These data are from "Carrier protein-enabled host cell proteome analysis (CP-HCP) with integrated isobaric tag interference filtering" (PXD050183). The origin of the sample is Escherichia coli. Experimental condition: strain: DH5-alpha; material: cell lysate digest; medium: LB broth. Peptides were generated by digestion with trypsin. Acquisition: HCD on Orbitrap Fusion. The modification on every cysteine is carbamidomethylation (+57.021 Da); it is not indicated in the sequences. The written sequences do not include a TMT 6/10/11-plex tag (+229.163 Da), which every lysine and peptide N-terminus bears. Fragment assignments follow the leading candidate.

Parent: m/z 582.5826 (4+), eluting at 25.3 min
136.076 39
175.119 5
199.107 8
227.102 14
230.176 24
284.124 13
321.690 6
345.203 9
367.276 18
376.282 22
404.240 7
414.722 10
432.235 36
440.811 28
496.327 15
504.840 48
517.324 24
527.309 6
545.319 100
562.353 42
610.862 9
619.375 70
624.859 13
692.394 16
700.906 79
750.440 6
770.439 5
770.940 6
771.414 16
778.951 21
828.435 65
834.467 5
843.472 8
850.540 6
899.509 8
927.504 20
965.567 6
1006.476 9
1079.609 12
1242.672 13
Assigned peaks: 376.282 y1; 367.276 y2++; 440.811 y3++; 504.840 y4++; 562.353 y5++; 619.375 y6++; 700.906 y7++; 750.440 y8++; 778.951 y9++; 843.472 y10++; 345.203 b1; 432.235 b2; 545.319 b3; 771.414 b5; 828.435 b6; 927.504 b7; 496.327 y4-NH3++; 610.862 y6-NH3++; 692.394 y7-NH3++; 770.439 y9-NH3++; 834.467 y10-H2O++; 527.309 b3-H2O; 404.240 a2; 517.324 a3; 899.509 a7; 136.076 imm(Y); 770.940 y9-NH3++ iso1
Possible identities:
1) DSLPEGVYNDQFKK [99%]
Elemental formula: C97[13C]12H170N21[15N]3O31; Theoretical neutral mass: 2326.2777 Da; Precursor error: +10.1 ppm; Share of listed intensity explained: 84%; Bond coverage: 13 of 13; Protein match: Lysine--tRNA ligase, heat inducible (lysU, P0A8N6); Species: Escherichia coli; Residues whose order the peaks leave open: none